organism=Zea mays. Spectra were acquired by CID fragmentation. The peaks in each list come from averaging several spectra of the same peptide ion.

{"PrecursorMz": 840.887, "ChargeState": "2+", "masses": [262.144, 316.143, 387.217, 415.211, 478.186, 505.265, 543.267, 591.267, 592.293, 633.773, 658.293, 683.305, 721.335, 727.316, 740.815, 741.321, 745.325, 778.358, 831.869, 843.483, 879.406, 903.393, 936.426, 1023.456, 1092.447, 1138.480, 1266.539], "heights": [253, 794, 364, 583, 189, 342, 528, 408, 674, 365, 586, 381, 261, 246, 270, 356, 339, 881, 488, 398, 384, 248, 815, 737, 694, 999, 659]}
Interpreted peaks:
  262.144 y2
  505.265 y5
  592.293 y6
  721.335 y7
  778.358 y8
  879.406 y9
  936.426 y10
  1023.456 y11
  1138.480 y12
  1266.539 y13
  633.773 y13^2
  683.305 y14^2
  740.815 y15^2
  316.143 b3
  415.211 b4
  543.267 b5
  658.293 b6
  745.325 b7
  903.393 b9
  727.316 b7-18
  387.217 a4
  831.869 p-18^2
  741.321 y15^2 13C
Likeliest peptide: SLDVQDSGTGESGSVSR
How sure: very high
PTMs: none
Calculated monoisotopic mass: 1679.7598 Da
Cleavages seen: 12 of 16
Order taken from the database: S1-L2, G13-V15, S16-R17